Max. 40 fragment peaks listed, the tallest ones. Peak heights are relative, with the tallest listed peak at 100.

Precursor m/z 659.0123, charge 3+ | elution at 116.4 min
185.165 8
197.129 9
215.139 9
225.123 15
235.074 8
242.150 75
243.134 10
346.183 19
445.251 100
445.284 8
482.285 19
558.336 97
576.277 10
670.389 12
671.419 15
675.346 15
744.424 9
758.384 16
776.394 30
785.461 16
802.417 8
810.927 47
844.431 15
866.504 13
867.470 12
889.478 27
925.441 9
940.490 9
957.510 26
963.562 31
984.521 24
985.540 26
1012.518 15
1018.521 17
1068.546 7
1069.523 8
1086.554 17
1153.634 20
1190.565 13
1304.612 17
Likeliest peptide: KFNGEVTIEGDNLIVNGR 0.99
Modified residues: none
Mass error: -1.0 ppm
Explained intensity: 58%
Cleavages seen: 10 of 17
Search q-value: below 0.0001
Protein's organism: Chlorobaculum tepidum
Measured neutral mass: 1974.015 Da
Stretches of unproven order: K1-E5, G10-D11, N16-R18
Fragment ions: int. TI-H2O at 197.129, int. TI at 215.139, int. IE-H2O at 225.123, int. IE at 243.134, y_3+ at 346.183, y_4+ at 445.251, y_5+ at 558.336, b_5+ at 576.277, y_6+ at 671.419, b_6+ at 675.346, b_7-H2O+ at 758.384, b_7+ at 776.394, y_7+ at 785.461, b_8+ at 889.478, y_9-NH3+ at 940.490, y_9+ at 957.510, b_9+ at 1018.521, y_10-H2O+ at 1068.546, y_10-NH3+ at 1069.523, y_10+ at 1086.554, b_11+ at 1190.565, b_12+ at 1304.612

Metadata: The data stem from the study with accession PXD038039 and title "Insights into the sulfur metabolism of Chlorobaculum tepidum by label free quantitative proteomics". Taxon: Chlorobaculum tepidum TLS. Experimental condition: material: whole cell lysate; time: 40 hours post incubation. Proteins were subjected to digestion with trypsin. Fragmentation mode: HCD.